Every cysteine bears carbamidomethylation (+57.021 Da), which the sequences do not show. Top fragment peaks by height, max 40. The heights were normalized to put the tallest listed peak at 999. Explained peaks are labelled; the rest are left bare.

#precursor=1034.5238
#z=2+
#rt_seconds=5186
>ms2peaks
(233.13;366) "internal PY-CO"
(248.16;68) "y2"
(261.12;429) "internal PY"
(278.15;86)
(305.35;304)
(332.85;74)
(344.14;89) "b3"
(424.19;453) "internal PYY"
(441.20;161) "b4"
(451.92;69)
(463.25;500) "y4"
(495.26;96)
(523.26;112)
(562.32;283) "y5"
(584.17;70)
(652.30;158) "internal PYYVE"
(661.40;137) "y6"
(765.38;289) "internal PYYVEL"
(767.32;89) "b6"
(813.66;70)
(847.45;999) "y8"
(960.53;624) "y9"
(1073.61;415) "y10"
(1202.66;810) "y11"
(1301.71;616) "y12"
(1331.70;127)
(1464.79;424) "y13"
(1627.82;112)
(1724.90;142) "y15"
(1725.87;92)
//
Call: DDLPYYVELLGEVVSQTK - strong
Elemental formula: C94H146N20O32; Mass error: -3.9 ppm; Intensity explained: 85%; Backbone bonds with an ion: 12 of 17; Protein match: Cytochrome b-c1 complex subunit 2, mitochondrial (BJF96_g4910, A0A2J8D2Q4); Taxon: Verticillium dahliae; Observed mass: 2067.033 Da

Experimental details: Material from Verticillium dahliae JR2 was analysed. Sample conditions: strain: JR2; material: vegetative mycelium; medium: potato dextrose medium; time: 72 h growth; extract: GFP-Trap affinity pull-down eluate. The enzyme used for digestion was trypsin. MS instrument: Q Exactive HF | fragmentation: HCD.